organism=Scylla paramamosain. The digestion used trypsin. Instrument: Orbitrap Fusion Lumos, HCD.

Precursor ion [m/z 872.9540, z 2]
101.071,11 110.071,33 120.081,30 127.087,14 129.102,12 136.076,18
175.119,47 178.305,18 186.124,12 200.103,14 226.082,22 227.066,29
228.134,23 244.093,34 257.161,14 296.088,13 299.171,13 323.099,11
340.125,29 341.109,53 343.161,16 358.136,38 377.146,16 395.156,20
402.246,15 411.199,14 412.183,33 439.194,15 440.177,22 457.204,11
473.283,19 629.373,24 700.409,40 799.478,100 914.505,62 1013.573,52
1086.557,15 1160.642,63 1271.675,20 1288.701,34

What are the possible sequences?
QDNVQFVDVAGVAQVR (confidence 99%)

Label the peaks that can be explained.
a1 (101.071), imm F (120.081), y1 (175.119), internal AQ (200.103), b2-H2O (226.082), b2-NH3 (227.066), internal VQ (228.134), b2 (244.093), y2-NH3 (257.161), internal VAQ (299.171), b3-H2O (340.125), b3-NH3 (341.109), internal DVAG (343.161), b3 (358.136), y3 (402.246), b4-H2O (439.194), b4-NH3 (440.177), b4 (457.204), y4 (473.283), y6 (629.373), y7 (700.409), y8 (799.478), y9 (914.505), y10 (1013.573), y11 (1160.642), y12-NH3 (1271.675), y12 (1288.701)